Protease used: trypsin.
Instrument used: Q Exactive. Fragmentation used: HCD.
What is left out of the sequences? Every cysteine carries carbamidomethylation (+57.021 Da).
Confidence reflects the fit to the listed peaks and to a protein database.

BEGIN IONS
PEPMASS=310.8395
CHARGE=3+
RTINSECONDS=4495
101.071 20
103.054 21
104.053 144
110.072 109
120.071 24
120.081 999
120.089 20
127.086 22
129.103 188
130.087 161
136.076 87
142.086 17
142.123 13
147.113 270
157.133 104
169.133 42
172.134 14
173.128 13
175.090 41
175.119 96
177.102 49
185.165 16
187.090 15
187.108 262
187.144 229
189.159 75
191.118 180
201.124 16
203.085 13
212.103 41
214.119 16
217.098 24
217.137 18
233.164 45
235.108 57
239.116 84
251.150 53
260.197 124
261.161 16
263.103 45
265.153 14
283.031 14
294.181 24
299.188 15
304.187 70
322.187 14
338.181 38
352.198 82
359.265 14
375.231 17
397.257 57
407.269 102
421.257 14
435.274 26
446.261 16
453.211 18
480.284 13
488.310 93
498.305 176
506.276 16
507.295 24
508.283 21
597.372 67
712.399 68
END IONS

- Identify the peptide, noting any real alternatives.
  AFDVTHLK (0.99)

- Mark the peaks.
  110.07: imm H; 120.08: imm F; 129.10: y1-H2O; 130.09: y1-NH3; 147.11: y1; 173.13: int(VT-CO); 191.12: a2; 201.12: int(VT); 235.11: int(FD-CO); 239.12: int(TH); 251.15: int(HL); 260.20: y2; 263.10: int(FD); 299.19: y5 2+; 338.18: int(VTH); 352.20: int(THL); 397.26: y3; 453.21: int(DVTH); 498.31: y4; 597.37: y5; 712.40: y6

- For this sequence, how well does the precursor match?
  The mass error is -0.4 ppm, as the calculated m/z is 310.8396.